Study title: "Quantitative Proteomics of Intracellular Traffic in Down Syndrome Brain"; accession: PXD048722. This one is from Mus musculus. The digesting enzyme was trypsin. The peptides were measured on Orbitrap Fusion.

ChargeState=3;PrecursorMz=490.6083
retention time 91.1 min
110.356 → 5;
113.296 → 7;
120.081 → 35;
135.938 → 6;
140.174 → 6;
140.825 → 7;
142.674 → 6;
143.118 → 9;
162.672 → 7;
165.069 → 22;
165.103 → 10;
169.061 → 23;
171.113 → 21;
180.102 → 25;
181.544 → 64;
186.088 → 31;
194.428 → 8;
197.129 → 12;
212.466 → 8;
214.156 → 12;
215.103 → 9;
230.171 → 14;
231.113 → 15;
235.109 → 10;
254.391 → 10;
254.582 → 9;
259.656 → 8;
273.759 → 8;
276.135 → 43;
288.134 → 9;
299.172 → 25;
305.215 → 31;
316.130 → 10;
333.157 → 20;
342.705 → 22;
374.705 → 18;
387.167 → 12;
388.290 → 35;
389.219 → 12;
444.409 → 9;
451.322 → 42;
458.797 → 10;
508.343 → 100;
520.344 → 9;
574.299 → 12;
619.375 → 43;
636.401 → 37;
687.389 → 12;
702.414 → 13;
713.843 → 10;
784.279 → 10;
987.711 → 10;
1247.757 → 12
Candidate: IGQFQLM(+15.99)QGK(+304.21)
Estimated probability: 0.99
Molecular formula: C59[13C]7H109N15[15N]2O18S; Theoretical neutral mass: 1468.8033 Da; Precursor mass error: -0.1 ppm; Backbone bonds with an ion: 7 of 9; Protein: Isovaleryl-CoA dehydrogenase, mitochondrial (Ivd, Q9JHI5); Neutral mass: 1468.803 Da; Residues the ladder does not order: I1-G2, F4-Q5
Peak identities: 120.08 = immonium F | 143.12 = a2 | 171.11 = b2 | 299.17 = b3 | 305.22 = whole tag | 333.16 = int GQF | 389.22 = int FQL | 451.32 = y1 | 508.34 = y2 | 574.30 = b5 | 619.38 = y3-NH3 | 636.40 = y3 | 687.39 = b6